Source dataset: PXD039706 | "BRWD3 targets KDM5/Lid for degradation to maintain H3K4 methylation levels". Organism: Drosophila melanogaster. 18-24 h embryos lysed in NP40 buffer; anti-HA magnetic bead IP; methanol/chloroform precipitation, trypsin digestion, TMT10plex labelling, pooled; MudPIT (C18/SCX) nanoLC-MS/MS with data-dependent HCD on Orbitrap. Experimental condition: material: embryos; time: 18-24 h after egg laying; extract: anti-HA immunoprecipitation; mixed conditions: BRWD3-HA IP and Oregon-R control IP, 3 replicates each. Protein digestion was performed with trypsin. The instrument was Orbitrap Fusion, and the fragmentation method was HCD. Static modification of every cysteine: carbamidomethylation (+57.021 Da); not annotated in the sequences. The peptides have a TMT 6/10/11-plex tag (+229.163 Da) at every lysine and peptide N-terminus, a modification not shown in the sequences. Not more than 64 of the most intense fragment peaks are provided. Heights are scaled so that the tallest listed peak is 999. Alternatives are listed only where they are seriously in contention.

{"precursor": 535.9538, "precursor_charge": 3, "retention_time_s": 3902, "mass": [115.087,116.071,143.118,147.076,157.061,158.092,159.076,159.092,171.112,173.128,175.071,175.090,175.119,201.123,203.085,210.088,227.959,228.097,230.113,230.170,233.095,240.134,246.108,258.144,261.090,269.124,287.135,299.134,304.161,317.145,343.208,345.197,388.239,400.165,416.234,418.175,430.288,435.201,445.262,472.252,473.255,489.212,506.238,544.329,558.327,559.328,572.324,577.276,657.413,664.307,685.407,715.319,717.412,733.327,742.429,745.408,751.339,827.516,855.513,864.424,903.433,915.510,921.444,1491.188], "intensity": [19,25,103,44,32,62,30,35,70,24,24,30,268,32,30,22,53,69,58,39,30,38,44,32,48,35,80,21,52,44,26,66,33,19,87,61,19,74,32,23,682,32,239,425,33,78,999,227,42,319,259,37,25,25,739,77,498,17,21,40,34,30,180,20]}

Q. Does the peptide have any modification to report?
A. No, nothing to report.

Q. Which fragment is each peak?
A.
- y1 +R, 175.119
- y2 +E, 304.161
- y3 +M, 435.201
- y4 +A, 506.238
- y5 +A, 577.276
- y6 +S, 664.307
- y7 +S, 751.339
- y8 +L, 864.424
- y9 +G, 921.444
- b1 +D, 345.197
- b2 +A, 416.234
- b3 +G, 473.255
- b4 +V, 572.324
- b5 +L, 685.407
- b6 +G, 742.429
- b7 +L, 855.513
- y1-NH3, 158.092
- y2-NH3, 287.135
- y3-NH3, 418.175
- y4-NH3, 489.212
- y7-H2O, 733.327
- y9-H2O, 903.433
- a2, 388.239
- a3, 445.262
- a4, 544.329
- a5, 657.413
- a7, 827.516
- internal LG-CO, 143.118
- internal SS-CO, 147.076
- internal SS-H2O, 157.061
- internal SA, 159.076
- internal LG, 171.112
- internal LS-CO, 173.128
- internal SS, 175.071
- internal AM-CO, 175.090
- internal LS, 201.123
- internal AM, 203.085
- internal SSA-H2O, 228.097
- internal SAA, 230.113
- internal ME-CO, 233.095
- internal GLS-H2O, 240.134
- internal SSA, 246.108
- internal GLS, 258.144
- internal ME, 261.090
- internal SSAA, 317.145
- tag ion, 230.170

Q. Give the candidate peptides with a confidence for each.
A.
1. DAGVLGLSSAAMER (confidence 0.99)

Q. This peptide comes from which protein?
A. Troponin T, skeletal muscle (up, P19351), residues 152 to 165.

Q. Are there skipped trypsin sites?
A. Zero.